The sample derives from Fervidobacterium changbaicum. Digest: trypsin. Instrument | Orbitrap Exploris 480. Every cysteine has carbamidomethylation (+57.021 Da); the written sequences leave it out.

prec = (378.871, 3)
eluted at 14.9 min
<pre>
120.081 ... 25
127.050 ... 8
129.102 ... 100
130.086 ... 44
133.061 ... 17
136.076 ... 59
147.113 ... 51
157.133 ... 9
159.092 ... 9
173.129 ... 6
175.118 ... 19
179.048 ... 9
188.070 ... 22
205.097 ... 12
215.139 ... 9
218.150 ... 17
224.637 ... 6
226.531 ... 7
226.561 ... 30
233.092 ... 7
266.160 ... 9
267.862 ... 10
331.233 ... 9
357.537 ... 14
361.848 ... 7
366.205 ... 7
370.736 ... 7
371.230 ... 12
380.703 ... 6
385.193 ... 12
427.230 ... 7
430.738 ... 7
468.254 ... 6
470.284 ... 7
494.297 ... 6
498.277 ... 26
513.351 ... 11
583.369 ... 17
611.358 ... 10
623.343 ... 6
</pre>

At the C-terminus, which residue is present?
Lysine (K)

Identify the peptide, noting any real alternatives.
M(ox)KVHEYLAK
Match confidence: 0.99
Other candidates: -

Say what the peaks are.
{"y1-H2O": 129.102, "y1-NH3": 130.086, "immonium Y": 136.076, "y1": 147.113, "y2": 218.150, "y3": 331.233, "prec-CH4SO+++": 357.537, "y6++": 380.703, "y4": 494.297, "y5": 623.343}

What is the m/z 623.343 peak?
Assignment for m/z 623.343: y5, i.e. the last 5 residues (EYLAK), charge 1+.

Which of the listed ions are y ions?
y1, y2, y3, y4, y5 and y6.

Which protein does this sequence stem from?
Succinate--CoA ligase (CBS1_09670, A0ABX5QU26), residues 1 to 9.